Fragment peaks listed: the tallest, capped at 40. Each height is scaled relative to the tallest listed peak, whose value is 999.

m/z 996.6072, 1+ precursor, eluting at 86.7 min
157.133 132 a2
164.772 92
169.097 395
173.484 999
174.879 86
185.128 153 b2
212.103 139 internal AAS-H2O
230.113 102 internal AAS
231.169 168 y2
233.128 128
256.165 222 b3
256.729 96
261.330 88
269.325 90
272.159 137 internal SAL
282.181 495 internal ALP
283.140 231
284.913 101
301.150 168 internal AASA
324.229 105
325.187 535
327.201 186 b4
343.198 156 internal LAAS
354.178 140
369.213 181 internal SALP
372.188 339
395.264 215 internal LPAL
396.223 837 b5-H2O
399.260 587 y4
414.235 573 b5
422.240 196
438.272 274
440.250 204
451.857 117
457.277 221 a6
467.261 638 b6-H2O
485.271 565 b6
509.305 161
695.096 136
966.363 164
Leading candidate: ALAASALPALV, probability 99%
Modifications: none; Chemical formula: C46H81N11O13; Share of listed intensity explained: 56%; Cleavages seen: 7 of 10; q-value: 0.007; Organism: Homo sapiens; Observed mass: 995.600 Da; Order not fixed by the main ion series: A1-L2, P8-A9, L10-V11

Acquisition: This sample is of Homo sapiens origin. Conditions of this sample: run type: fraction series; strain: SK-N-MC expressing HLA-A*02:01; material: cells; health: Ewing sarcoma; treatment: untreated; extract: HLA class I peptides (bb7.2 immunoprecipitation); fraction: 7. Note that the peptides were measured with no protease digestion. Data acquired on Orbitrap Fusion.